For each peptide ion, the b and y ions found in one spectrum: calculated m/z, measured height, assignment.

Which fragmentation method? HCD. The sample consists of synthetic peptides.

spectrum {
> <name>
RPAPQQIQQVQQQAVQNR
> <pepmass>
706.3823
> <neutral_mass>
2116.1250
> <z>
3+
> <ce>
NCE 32
#m/z	Height	annotation
1439.77	1	y12
1402.76	4	b12
1326.69	11	y11
1274.70	15	b11
1198.63	25	y10
1146.64	33	b10
1070.57	34	y9
1047.57	43	b9
971.50	100	y8
919.51	54	b8
843.44	87	y7
801.43	9	b14(2+)
791.45	61	b7
765.91	5	b13(2+)
715.38	67	y6
701.88	9	b12(2+)
678.37	86	b6
637.85	9	b11(2+)
587.33	73	y5
573.82	29	b10(2+)
550.31	29	b5
524.29	58	b9(2+)
516.29	52	y4
460.26	30	b8(2+)
417.22	56	y3
396.23	20	b7(2+)
339.69	31	b6(2+)
325.20	29	b3
289.16	23	y2
275.66	9	b5(2+)
254.16	38	b2
175.12	13	y1
}

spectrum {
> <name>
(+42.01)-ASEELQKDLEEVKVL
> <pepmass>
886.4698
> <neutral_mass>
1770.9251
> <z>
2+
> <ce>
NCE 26
#m/z	Height	annotation
1541.77	2	b13
1413.67	16	b12
1314.61	9	b11
1313.77	1	y11
1200.68	2	y10
1185.56	5	b10
1072.62	3	y9
1056.52	5	b9
944.53	3	y8
943.44	7	b8
829.95	5	y14(2+)
829.50	3	y7
820.92	100	b14(2+)
771.39	4	b13(2+)
721.91	3	y12(2+)
716.42	2	y6
707.34	7	b12(2+)
700.31	3	b6
657.81	9	b11(2+)
657.39	3	y11(2+)
593.29	9	b10(2+)
587.38	4	y5
572.26	13	b5
528.76	3	b9(2+)
472.22	1	b8(2+)
459.17	19	b4
458.33	9	y4
359.27	29	y3
330.13	5	b3
231.17	6	y2
201.09	1	b2
}

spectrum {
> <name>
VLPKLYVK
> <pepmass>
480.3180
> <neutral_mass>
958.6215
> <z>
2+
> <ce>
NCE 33
#m/z	Height	annotation
860.56	3	y7
747.48	80	y6
714.45	4	b6
650.42	16	y5
551.39	1	b5
522.33	26	y4
438.31	2	b4
430.78	11	y7(2+)
409.24	17	y3
374.24	100	y6(2+)
325.72	2	y5(2+)
246.18	7	y2
213.16	19	b2
147.11	17	y1
}